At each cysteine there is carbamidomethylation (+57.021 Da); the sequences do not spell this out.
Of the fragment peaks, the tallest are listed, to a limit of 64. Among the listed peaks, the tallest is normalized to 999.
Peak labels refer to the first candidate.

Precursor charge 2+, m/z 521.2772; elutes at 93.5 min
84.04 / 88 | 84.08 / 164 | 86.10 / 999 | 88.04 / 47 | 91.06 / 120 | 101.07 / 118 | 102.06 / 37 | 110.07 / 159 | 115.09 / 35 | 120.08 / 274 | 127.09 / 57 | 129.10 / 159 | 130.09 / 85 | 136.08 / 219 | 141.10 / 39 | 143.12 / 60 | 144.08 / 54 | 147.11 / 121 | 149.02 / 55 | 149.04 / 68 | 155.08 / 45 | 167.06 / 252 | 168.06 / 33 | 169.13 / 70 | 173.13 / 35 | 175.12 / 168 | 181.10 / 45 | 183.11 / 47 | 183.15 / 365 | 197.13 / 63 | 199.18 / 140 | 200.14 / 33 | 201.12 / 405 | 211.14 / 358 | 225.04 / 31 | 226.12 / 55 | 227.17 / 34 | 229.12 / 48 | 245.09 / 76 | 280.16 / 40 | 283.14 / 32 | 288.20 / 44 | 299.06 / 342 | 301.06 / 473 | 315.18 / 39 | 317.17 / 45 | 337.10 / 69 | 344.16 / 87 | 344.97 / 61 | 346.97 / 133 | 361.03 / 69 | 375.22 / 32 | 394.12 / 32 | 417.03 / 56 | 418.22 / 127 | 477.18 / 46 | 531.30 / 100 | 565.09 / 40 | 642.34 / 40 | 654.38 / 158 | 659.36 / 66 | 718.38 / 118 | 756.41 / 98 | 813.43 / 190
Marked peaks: 175.12 (y1 +R); 418.22 (y3 +GW); 531.30 (y4 +I); 659.36 (y5 +Q); 756.41 (y6 +P); 813.43 (y7 +G); 229.12 (b2 +DI); 642.34 (y5-17); 88.04 (a1); 201.12 (a2); 283.14 (int(GPQ)); 84.04 (immonium Q-17); 86.10 (immonium L/I); 101.07 (immonium Q)
Candidate: DIGPQIGWR (high)
Chemical formula: C47H72N14O13
Intensity explained: 32%
Backbone bonds with an ion: 6 of 8
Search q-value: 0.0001
Stretches of unproven order: D1-I2, G7-W8

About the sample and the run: Derived from Schistosoma mansoni. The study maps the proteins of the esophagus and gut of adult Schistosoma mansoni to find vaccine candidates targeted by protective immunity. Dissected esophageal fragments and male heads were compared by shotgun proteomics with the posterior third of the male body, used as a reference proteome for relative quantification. Sample conditions: material: male head; time: adult, 45 days after mouse infection; sex: male. Proteins were subjected to digestion with trypsin.